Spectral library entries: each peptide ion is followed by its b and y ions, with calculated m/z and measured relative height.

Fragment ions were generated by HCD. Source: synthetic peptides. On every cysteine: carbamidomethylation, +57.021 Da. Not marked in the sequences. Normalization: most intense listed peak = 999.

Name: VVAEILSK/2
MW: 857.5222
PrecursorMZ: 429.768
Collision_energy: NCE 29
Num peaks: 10
147.11 50 y1
199.14 270 b2
234.14 170 y2
270.18 20 b3
347.23 150 y3
380.23 20 y7(2+)
460.31 120 y4
589.36 80 y5
660.39 999 y6
759.46 190 y7

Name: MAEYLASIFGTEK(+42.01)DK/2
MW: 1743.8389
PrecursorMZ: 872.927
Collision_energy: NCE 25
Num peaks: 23
147.11 30 y1
203.08 140 b2
262.14 70 y2
332.13 340 b3
432.25 70 y3
495.19 220 b4
561.29 120 y4
608.27 220 b5
662.34 120 y5
679.31 230 b6
707.37 20 y12(2+)
719.36 549 y6
766.34 100 b7
771.89 40 y13(2+)
866.43 999 y7
879.43 60 b8
979.51 320 y8
1026.50 60 b9
1066.54 839 y9
1137.58 969 y10
1250.66 370 y11
1413.73 160 y12
1542.77 50 y13

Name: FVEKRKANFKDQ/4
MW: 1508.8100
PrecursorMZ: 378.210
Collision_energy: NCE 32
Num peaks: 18
147.08 677 y1
247.14 150 b2
262.10 376 y2
378.88 193 y9(3+)
390.20 430 y3
421.90 301 y10(3+)
430.26 64 b7(2+)
454.92 795 y11(3+)
455.25 580 b11(3+)
487.28 440 b8(2+)
503.78 258 y8(2+)
504.28 64 b4
537.27 193 y4
560.82 172 b9(2+)
567.82 687 y9(2+)
632.34 999 y10(2+)
651.31 118 y5
973.56 97 b8

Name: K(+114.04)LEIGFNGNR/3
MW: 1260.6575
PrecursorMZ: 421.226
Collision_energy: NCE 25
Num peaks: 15
175.12 60 y1
230.62 30 y4(2+)
243.14 50 b3(2+)
304.15 90 y5(2+)
346.18 460 y3
356.23 140 b2
389.20 20 y7(2+)
460.23 999 y4
485.27 539 b3
598.36 160 b4
607.29 180 y5
655.38 679 b5
664.32 380 y6
777.40 80 y7
802.45 150 b6

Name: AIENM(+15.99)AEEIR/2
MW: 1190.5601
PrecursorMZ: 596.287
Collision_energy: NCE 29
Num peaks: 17
175.12 180 y1
185.13 490 b2
288.20 250 y2
314.17 90 b3
382.68 60 y6(2+)
417.25 240 y3
428.21 50 b4
439.71 110 y7(2+)
504.23 100 y8(2+)
546.29 320 y4
560.77 90 y9(2+)
575.25 70 b5
617.33 579 y5
764.36 250 y6
878.40 599 y7
904.37 20 b8
1007.45 999 y8

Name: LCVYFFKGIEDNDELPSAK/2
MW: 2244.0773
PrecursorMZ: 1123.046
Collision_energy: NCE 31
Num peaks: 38
147.11 40 y1
218.15 90 y2
274.12 330 b2
305.18 70 y3
373.19 330 b3
402.23 999 y4
515.32 140 y5
536.25 90 b4
644.36 70 y6
683.32 60 b5
708.35 30 y13(2+)
759.39 30 y7
781.89 20 y14(2+)
801.37 20 b13(2+)
830.39 50 b6
855.42 40 y15(2+)
865.89 10 b14(2+)
873.43 100 y8
936.95 50 y16(2+)
958.49 20 b7
986.49 40 y17(2+)
988.46 60 y9
1014.47 80 b17(2+)
1015.51 90 b8
1066.50 40 y18(2+)
1117.50 100 y10
1128.59 60 b9
1230.58 40 y11
1257.63 30 b10
1287.61 290 y12
1372.66 30 b11
1415.70 120 y13
1562.77 100 y14
1601.73 30 b13
1709.84 60 y15
1730.77 40 b14
1843.86 50 b15
1872.90 20 y16

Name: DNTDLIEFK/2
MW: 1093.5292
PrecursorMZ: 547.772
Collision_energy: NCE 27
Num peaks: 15
147.11 230 y1
230.08 759 b2
294.18 739 y2
331.12 150 b3
423.22 539 y3
433.24 40 y7(2+)
446.15 130 b4
490.26 10 y8(2+)
536.31 649 y4
559.24 100 b5
649.39 599 y5
672.32 20 b6
764.42 769 y6
801.36 10 b7
865.47 999 y7

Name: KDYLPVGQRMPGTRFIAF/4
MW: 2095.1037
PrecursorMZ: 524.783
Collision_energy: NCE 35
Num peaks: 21
166.09 999 y1
237.12 130 y2
244.13 240 b2
309.17 40 b5(2+)
407.19 150 b3
520.28 470 b4
526.29 30 y14(3+)
529.29 20 b9(2+)
533.95 50 b14(3+)
582.98 50 b15(3+)
598.32 10 y10(2+)
617.33 130 b5
618.33 40 y16(3+)
620.67 110 b16(3+)
644.35 160 b17(3+)
662.35 50 y11(2+)
690.86 649 y12(2+)
740.40 130 y13(2+)
788.92 70 y14(2+)
845.47 30 y15(2+)
908.50 30 y8

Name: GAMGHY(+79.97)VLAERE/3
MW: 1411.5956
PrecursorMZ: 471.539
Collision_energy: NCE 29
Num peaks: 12
129.07 180 b2
252.62 20 y4(2+)
304.16 110 y2
433.20 210 y3
504.24 669 y4
548.74 480 y8(2+)
577.26 689 y9(2+)
617.33 420 y5
642.78 999 y10(2+)
697.22 80 b6
796.28 170 b7
959.42 220 y7

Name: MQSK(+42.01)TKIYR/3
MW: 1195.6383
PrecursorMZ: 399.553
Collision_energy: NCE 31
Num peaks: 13
175.12 310 y1
260.11 60 b2
290.18 30 y4(2+)
338.18 500 y2
340.71 50 y5(2+)
425.76 310 y6(2+)
451.27 639 y3
469.28 729 y7(2+)
533.31 80 y8(2+)
579.36 549 y4
680.41 999 y5
850.51 140 y6
937.55 90 y7

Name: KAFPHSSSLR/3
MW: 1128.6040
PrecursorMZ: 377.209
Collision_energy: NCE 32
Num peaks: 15
175.12 160 y1
288.20 30 y2
291.16 30 b5(2+)
334.68 240 b6(2+)
343.68 440 y6(2+)
347.21 70 b3
375.24 70 y3
392.21 330 y7(2+)
444.26 70 b4
462.27 280 y4
501.26 30 y9(2+)
549.30 999 y5
668.35 40 b6
686.36 270 y6
783.41 300 y7